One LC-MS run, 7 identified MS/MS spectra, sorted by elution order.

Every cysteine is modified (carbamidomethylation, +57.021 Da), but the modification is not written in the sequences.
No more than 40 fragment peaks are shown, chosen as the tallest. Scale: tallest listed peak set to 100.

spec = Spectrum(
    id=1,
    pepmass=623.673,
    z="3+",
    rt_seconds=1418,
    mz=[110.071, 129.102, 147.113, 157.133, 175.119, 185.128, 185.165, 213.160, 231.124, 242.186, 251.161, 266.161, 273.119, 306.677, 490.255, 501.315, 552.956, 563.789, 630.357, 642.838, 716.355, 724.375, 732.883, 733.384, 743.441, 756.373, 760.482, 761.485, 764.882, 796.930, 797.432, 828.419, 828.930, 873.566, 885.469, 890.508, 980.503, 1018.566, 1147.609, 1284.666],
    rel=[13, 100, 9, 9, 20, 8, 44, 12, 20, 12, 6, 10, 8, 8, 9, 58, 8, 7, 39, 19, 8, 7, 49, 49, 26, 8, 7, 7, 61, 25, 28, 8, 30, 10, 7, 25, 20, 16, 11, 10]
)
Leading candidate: VLKPM[+15.9949]HEQFIEPTKR (secure)
Modifications: oxidation on M5
Monoisotopic mass: 1867.9978 Da
Explained intensity: 74%
Bonds covered: 13 of 14
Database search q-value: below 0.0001
Identified fragments: 175.119 [y1 +R], 501.315 [y4 +PTK], 251.161 [y4++], 630.357 [y5 +E], 743.441 [y6 +I], 890.508 [y7 +F], 1018.566 [y8 +Q], 1147.609 [y9 +E], 1284.666 [y10 +H], 642.838 [y10++], 716.355 [y11++ +M[+15.9949]], 764.882 [y12++ +P], 828.930 [y13++ +K], 552.956 [y13+++], 885.469 [y14++ +L], 213.160 [b2 +VL], 490.255 [b8++], 563.789 [b9++ +F], 733.384 [b12++ +IEP], 306.677 [y5-H2O++], 732.883 [y12-CH4SO++], 756.373 [y12-NH3++], 796.930 [y13-CH4SO++], 724.375 [b12-H2O++], 185.165 [a2], 242.186 [internal LK], 110.071 [imm H], 797.432 [y13-CH4SO++ isotope]

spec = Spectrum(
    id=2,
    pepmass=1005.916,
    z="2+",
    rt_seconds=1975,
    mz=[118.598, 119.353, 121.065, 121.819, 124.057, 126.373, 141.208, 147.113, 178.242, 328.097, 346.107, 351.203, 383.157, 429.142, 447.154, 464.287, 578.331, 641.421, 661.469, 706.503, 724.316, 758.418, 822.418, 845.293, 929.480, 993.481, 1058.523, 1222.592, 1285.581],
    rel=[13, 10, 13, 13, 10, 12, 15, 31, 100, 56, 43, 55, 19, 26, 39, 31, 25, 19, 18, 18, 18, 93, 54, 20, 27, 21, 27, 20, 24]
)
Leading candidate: ESM[+15.9949]TCTYEGNPM[+15.9949]NIGFK (probable)
Modifications: oxidation on M3 and oxidation on M12
Monoisotopic mass: 2009.8169 Da
Explained intensity: 54%
Bonds covered: 7 of 16
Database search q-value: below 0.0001
Identified fragments: 147.113 [y1 +K], 351.203 [y3 +GF], 464.287 [y4 +I], 578.331 [y5 +N], 822.418 [y7 +PM[+15.9949]], 993.481 [y9 +GN], 1285.581 [y11 +YE], 758.418 [y7-CH4SO], 929.480 [y9-CH4SO], 1058.523 [y10-CH4SO], 346.107 [b3-H2O], 447.154 [b4-H2O]

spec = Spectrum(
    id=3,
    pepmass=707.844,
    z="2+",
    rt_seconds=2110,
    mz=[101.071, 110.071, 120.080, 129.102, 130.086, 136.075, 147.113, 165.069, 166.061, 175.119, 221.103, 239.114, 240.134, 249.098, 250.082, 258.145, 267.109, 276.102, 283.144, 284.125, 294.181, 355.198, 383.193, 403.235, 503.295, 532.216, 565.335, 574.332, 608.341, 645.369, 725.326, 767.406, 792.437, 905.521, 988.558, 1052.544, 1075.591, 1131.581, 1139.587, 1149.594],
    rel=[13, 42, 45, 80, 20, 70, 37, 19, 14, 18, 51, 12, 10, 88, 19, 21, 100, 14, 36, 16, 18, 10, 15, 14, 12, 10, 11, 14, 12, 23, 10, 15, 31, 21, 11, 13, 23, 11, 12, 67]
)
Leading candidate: M[+15.9949]QSM[+15.9949]IFAAGLGTR (secure)
Modifications: oxidation on M1 and oxidation on M4
Monoisotopic mass: 1413.6745 Da
Explained intensity: 22%
Bonds covered: 7 of 12
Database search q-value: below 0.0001
Identified fragments: 175.119 [y1 +R], 503.295 [y5], 574.332 [y6 +A], 645.369 [y7 +A], 792.437 [y8 +F], 905.521 [y9 +I], 1139.587 [y11 +SM[+15.9949]], 276.102 [b2 +M[+15.9949]Q], 988.558 [y10-CH4SO], 1075.591 [y11-CH4SO], 101.071 [imm Q], 120.080 [imm F]

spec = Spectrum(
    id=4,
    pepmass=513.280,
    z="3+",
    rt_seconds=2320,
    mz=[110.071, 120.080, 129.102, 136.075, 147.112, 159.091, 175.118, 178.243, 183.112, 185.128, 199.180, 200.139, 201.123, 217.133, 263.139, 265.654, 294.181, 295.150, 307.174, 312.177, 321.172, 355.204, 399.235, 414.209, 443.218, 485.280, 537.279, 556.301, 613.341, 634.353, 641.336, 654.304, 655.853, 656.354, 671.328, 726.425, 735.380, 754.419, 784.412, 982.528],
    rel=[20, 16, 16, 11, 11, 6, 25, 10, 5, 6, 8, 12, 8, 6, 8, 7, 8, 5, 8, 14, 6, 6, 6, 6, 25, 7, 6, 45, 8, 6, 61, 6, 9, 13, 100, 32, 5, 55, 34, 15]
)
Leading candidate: NIREQIIDLMHR (secure)
Modifications: none
Monoisotopic mass: 1536.8195 Da
Explained intensity: 75%
Bonds covered: 8 of 11
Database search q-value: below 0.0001
Identified fragments: 175.118 [y1 +R], 312.177 [y2 +H], 443.218 [y3 +M], 556.301 [y4 +L], 671.328 [y5 +D], 784.412 [y6 +I], 655.853 [y10++], 641.336 [b5], 321.172 [b5++], 754.419 [b6 +I], 982.528 [b8 +ID], 295.150 [y2-NH3], 654.304 [y5-NH3], 200.139 [a2], 613.341 [a5], 726.425 [a6], 399.235 [internal IRE], 414.209 [internal REQ], 110.071 [imm H], 656.354 [y10++ isotope]

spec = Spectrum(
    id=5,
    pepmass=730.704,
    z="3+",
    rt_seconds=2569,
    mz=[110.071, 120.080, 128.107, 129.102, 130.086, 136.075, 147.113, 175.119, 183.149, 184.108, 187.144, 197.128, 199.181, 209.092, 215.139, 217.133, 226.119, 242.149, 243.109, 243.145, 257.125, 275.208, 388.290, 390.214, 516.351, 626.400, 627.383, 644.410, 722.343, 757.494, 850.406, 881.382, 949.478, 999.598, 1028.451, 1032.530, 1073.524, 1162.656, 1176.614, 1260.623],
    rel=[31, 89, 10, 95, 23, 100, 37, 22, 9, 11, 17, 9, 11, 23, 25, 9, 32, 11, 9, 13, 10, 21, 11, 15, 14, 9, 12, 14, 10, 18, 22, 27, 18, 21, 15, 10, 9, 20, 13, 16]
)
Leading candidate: NKFDFNDFYNQIQQIKK (secure)
Modifications: none
Monoisotopic mass: 2189.0906 Da
Explained intensity: 68%
Bonds covered: 11 of 16
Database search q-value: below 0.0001
Identified fragments: 147.113 [y1 +K], 275.208 [y2 +K], 388.290 [y3 +I], 516.351 [y4 +Q], 644.410 [y5 +Q], 757.494 [y6 +I], 999.598 [y8 +NQ], 1162.656 [y9 +Y], 243.145 [b2 +NK], 390.214 [b3 +F], 881.382 [b7], 1028.451 [b8 +F], 129.102 [y1-H2O], 130.086 [y1-NH3], 627.383 [y5-NH3], 226.119 [b2-NH3], 242.149 [internal QI], 243.109 [internal NQ], 257.125 [internal QQ], 120.080 [imm F], 136.075 [imm Y]

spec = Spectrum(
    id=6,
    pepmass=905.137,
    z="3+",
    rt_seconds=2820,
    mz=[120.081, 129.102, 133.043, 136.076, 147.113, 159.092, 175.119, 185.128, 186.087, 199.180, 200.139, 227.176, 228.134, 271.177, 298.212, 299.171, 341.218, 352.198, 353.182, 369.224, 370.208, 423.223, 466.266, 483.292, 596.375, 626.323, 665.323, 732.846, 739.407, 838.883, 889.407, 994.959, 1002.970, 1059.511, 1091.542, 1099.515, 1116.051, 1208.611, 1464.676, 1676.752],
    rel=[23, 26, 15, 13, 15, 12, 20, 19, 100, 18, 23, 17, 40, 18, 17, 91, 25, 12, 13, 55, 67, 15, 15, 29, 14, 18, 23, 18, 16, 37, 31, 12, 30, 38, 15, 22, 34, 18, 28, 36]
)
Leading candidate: ANIAILLNITPDHLDRYDNQFEK (secure)
Modifications: none
Monoisotopic mass: 2712.3871 Da
Explained intensity: 83%
Bonds covered: 13 of 22
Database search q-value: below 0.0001
Identified fragments: 147.113 [y1 +K], 423.223 [y3 +FE], 665.323 [y5 +NQ], 1099.515 [y8 +RYD], 1464.676 [y11 +HLD], 732.846 [y11++], 1676.752 [y13 +PD], 838.883 [y13++], 889.407 [y14++ +T], 1002.970 [y16++ +NI], 1059.511 [y17++ +L], 1116.051 [y18++ +L], 186.087 [b2 +AN], 299.171 [b3 +I], 370.208 [b4 +A], 483.292 [b5 +I], 596.375 [b6 +L], 129.102 [y1-H2O], 352.198 [b4-H2O], 353.182 [b4-NH3], 466.266 [b5-NH3], 271.177 [a3], 185.128 [internal IA], 199.180 [internal IL-CO], 200.139 [internal NI-CO], 227.176 [internal IL], 228.134 [internal NI], 298.212 [internal IAI], 341.218 [internal LLN], 120.081 [imm F], 136.076 [imm Y]

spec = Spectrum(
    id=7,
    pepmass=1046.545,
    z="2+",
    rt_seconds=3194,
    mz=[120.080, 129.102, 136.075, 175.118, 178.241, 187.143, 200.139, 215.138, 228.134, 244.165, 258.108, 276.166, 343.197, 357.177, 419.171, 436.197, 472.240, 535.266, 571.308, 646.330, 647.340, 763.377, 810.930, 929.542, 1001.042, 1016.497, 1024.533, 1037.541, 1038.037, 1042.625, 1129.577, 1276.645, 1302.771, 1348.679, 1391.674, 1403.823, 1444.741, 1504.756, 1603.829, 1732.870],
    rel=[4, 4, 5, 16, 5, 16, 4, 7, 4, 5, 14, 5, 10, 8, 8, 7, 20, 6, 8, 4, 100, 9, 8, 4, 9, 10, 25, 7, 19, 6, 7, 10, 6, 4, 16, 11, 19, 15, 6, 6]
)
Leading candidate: TLQEVIDFLNRDIVCTR (secure)
Modifications: only the fixed ones
Monoisotopic mass: 2091.0783 Da
Explained intensity: 79%
Bonds covered: 11 of 16
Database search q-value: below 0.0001
Identified fragments: 175.118 [y1 +R], 276.166 [y2 +T], 436.197 [y3 +C], 535.266 [y4 +V], 763.377 [y6 +DI], 647.340 [y10++], 810.930 [y13++ +VID], 215.138 [b2 +TL], 343.197 [b3 +Q], 472.240 [b4 +E], 571.308 [b5 +V], 1444.741 [b12], 419.171 [y3-NH3], 1016.497 [y8-NH3], 1129.577 [y9-NH3], 1276.645 [y10-NH3], 1391.674 [y11-NH3], 1504.756 [y12-NH3], 1603.829 [y13-NH3], 1732.870 [y14-NH3], 187.143 [a2], 1037.541 [p-H2O++], 1038.037 [p-NH3++], 258.108 [internal QE], 357.177 [internal QEV], 120.080 [imm F]
Probable second peptide in the scan: NLSM[+15.9949]AGVTFIIIKDEVLGR, 2+, precursor 1046.58. Ions: 228.134 [b2], 929.542 [y8], 1042.625 [y9], 1302.771 [y11], 1403.823 [y12]

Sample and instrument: In terms of species, the sample is from Prevotella intermedia ATCC 25611 = DSM 20706. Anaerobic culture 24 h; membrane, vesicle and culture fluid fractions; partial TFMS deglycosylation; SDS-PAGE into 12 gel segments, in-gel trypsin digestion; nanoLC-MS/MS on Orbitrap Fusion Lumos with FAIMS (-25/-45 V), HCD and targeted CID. Proteins were subjected to digestion with trypsin. Spectra were acquired on Orbitrap Fusion Lumos.